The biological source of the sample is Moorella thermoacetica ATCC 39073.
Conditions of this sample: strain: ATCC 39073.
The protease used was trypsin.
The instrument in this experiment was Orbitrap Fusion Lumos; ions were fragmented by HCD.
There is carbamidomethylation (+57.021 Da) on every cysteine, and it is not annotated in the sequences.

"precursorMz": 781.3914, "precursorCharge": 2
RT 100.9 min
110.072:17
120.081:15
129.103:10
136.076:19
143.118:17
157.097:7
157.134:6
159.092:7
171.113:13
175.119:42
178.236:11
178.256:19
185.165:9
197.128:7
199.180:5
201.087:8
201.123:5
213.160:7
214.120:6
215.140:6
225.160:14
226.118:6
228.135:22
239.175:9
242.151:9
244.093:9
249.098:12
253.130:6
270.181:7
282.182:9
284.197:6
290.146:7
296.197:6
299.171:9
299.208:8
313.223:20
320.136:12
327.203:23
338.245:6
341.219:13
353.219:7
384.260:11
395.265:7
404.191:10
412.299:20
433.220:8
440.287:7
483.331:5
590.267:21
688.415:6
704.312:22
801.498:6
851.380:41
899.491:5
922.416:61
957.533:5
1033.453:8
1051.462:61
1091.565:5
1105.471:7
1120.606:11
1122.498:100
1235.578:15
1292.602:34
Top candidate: VGLGLAEAFNWNDR
Probability: 0.99
Modifications: none
Theoretical neutral mass: 1560.7685 Da
Explained intensity: 65%
Observed mass: 1560.768 Da
Order taken from the database: V1-G2
Fragment ions:
175.119	y1 +R
290.146	y2 +D
404.191	y3 +N
590.267	y4 +W
704.312	y5 +N
851.380	y6 +F
922.416	y7 +A
1051.462	y8 +E
1122.498	y9 +A
1235.578	y10 +L
1292.602	y11 +G
157.097	b2 +VG
270.181	b3 +L
327.203	b4 +G
440.287	b5 +L
1033.453	y8-H2O
1105.471	y9-NH3
129.103	a2
299.208	a4
143.118	internal GL-CO
171.113	internal GL
201.087	internal AE
228.135	internal GLG
242.151	internal GLA
284.197	internal LGL
341.219	internal GLGL
120.081	F immonium
159.092	W immonium